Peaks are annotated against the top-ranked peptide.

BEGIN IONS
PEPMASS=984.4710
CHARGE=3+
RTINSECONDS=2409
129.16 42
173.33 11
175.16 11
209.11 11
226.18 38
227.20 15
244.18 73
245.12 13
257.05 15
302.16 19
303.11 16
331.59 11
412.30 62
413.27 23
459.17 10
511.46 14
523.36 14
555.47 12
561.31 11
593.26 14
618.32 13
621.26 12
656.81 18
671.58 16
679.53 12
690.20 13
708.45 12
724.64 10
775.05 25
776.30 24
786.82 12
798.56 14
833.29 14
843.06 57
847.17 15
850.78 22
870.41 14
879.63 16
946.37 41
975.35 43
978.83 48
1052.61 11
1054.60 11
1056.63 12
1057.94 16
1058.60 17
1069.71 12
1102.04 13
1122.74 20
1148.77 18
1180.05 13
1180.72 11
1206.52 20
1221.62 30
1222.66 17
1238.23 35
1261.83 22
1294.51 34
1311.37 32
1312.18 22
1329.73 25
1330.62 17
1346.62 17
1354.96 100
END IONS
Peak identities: 412.30 = y4+, 511.46 = y5+, 679.53 = y14++, 843.06 = y17++, 1057.94 = y21++, 1122.74 = y22++, 1180.05 = y23++, 1311.37 = y25++, 946.37 = y27+++, 593.26 = b5+, 708.45 = b6+, 129.16 = y1-H2O+, 1069.71 = y11-NH3+, 1261.83 = b24-H2O++, 226.18 = y2-H2O+ or b2-H2O+, 244.18 = y2+ or b2+, 1354.96 = y26++ or b26++, 978.83 = parent-H2O+++, 413.27 = y4+ M+1
Candidates:
1) DKSFDDEESVDGNRPSSAASAFKVPAPK (0.90)
Modified residues: none | Chemical formula: C126H195N35O47 | Precursor mass error: -1.1 ppm | Share of listed intensity explained: 46% | Cleavages seen: 9 of 27 | Protein: CLIP-associating protein 2 (CLASP2, O75122)

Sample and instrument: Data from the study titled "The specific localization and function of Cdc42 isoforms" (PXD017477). The sample is from Homo sapiens. Conditions of this sample: strain: HEK; material: cell lysate; extract: GFP-Trap immunoprecipitation, on-bead trypsin/LysC digest; time: 2 days after transfection. The proteins were cleaved with trypsin. How were the spectra acquired? On Orbitrap Fusion, using HCD. Expect fragment mass errors of up to 0.5 m/z.